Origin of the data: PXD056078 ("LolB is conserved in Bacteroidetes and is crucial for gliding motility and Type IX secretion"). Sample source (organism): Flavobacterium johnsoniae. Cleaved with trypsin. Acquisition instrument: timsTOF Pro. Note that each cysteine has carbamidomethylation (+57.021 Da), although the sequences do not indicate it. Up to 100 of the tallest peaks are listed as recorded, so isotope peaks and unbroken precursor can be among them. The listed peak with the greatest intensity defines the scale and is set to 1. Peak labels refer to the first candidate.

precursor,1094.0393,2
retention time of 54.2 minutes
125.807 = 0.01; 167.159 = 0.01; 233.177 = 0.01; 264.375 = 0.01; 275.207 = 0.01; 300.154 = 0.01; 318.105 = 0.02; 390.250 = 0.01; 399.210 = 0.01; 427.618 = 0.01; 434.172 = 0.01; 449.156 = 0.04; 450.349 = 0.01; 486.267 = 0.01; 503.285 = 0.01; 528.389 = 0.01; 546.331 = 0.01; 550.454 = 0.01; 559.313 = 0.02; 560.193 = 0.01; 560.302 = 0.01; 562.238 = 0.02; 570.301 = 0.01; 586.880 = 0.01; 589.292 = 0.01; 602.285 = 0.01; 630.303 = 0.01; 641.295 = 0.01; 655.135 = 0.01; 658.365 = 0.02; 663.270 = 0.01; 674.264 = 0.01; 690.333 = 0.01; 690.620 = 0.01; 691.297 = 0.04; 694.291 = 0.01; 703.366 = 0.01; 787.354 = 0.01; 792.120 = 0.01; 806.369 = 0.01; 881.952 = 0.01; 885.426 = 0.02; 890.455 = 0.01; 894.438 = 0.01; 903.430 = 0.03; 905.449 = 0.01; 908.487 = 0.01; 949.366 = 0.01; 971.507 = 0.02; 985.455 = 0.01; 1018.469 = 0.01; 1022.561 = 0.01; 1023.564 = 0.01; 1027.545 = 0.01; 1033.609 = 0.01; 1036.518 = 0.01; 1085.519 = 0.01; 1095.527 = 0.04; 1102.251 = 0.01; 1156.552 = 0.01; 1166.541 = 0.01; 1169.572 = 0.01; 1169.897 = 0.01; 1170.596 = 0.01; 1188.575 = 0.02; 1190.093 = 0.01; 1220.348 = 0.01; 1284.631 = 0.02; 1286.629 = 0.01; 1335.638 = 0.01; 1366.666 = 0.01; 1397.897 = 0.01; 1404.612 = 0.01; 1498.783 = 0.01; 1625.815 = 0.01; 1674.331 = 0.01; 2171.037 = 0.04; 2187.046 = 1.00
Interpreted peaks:
275.207  y2 +KK
908.487  y8
1169.572  y10 +FN
1284.631  y11 +D
1625.815  y14 +ELV
1036.518  y18 2+
449.156  b4
562.238  b5 +I
903.430  b8 +ELV
1018.469  b9 +D
486.267  y5-NH3
1366.666  y12-NH3
885.426  b8-H2O
1085.519  precursor-NH3 2+
2187.046  precursor
Peptide call: DMAMIELVDFNELYNGGKK (high)
PTMs: none | Elemental formula: C96H151N23O31S2 | Precursor mass error: +11.5 ppm | Matched intensity: 70% | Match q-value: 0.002 | Protein match: Large ribosomal subunit protein bL17 (rplQ, A5FN14) | Position in protein: 109-127 | Observed mass: 2186.064 Da | Residues the ladder does not order: M2-M4, E6-V8, F10-N11, E12-G17